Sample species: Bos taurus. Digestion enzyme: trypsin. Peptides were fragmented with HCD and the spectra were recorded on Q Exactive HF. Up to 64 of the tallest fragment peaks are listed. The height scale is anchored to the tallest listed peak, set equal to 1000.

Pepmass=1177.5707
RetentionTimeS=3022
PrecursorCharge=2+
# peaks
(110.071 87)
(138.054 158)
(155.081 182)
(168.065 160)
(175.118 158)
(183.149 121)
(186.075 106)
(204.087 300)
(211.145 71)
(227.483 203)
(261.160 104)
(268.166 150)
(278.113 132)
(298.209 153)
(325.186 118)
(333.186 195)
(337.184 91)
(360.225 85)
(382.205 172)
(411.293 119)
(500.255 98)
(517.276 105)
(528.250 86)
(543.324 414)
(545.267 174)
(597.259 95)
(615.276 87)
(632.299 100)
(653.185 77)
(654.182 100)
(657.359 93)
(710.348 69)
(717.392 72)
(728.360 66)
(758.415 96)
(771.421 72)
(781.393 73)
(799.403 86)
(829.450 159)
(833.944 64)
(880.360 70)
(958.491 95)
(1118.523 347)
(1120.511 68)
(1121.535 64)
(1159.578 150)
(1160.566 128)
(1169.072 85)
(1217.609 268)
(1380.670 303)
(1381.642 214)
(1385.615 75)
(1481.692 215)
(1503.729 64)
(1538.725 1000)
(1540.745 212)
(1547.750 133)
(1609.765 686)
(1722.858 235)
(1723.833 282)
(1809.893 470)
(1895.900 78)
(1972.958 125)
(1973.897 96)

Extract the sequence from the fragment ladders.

Precursor m/z 1177.5707 at 2+ works out to 2353.127 Da neutral mass.

Here is the y series, read from the C-terminus and starting from water plus a proton (19.018):
y1 175.118: +156.100 = R
y3 333.186: +158.068 = a gap that may be A + S, or G + T (this step gives no order)
y5 543.324: +210.138 = a gap that may be L/I + P (this step gives no order)
y6 657.359: +114.035 = N
y7 758.415: +101.056 = T
y8 829.450: +71.035 = A
y9 958.491: +129.041 = E
y10 1118.523: +160.032 = C(+57.02)
y11 1217.609: +99.086 = V
y12 1380.670: +163.061 = Y
y14 1538.725: +158.055 = a gap that may be A + S, or G + T (this step gives no order)
y15 1609.765: +71.040 = A
y16 1722.858: +113.093 = L/I
y17 1809.893: +87.035 = S
y18 1972.958: +163.065 = Y
From the end of the y ladder to the whole peptide (MH+): 381.18 = a gap (residues unknown)

The b series is read from the N-terminus and starts from a proton (1.007):
b2 155.081: +154.074 = a gap that may be G + P (this step gives no order)
b3 268.166: +113.085 = L/I
b4 382.205: +114.039 = N
b5 545.267: +163.062 = Y
b6 632.299: +87.032 = S

What the steps support is <gap 154.074>LNYSLA<gap 158.055>YVC[+57.0215]EATN<gap 210.138><gap 158.068>R; they leave the rest open. I and L are not distinguished.

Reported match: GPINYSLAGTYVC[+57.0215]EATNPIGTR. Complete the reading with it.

GP accounts for the 154.074 gap (calc. 154.074).
GT accounts for the 158.055 gap (calc. 158.069).
PI accounts for the 210.138 gap (calc. 210.137).
GT accounts for the 158.068 gap (calc. 158.069).
Peptide mass: 2353.137 Da (calculated).

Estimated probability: 99%
Marked peaks: 155.081 -> b(2), 175.118 -> y(1), 183.149 -> int. PI-CO, 211.145 -> int. PI, 268.166 -> b(3), 278.113 -> int. NY, 325.186 -> int. PIN, 333.186 -> y(3), 382.205 -> b(4), 517.276 -> a(5), 528.250 -> b(5)-NH3, 543.324 -> y(5), 545.267 -> b(5), 615.276 -> b(6)-NH3, 632.299 -> b(6), 657.359 -> y(6), 728.360 -> b(7)-NH3, 758.415 -> y(7), 799.403 -> b(8)-NH3, 829.450 -> y(8), 958.491 -> y(9), 1118.523 -> y(10), 1120.511 -> b(11)-NH3, 1169.072 -> parent-NH3^2, 1217.609 -> y(11), 1380.670 -> y(12), 1481.692 -> y(13), 1538.725 -> y(14), 1609.765 -> y(15), 1722.858 -> y(16), 1809.893 -> y(17), 1972.958 -> y(18)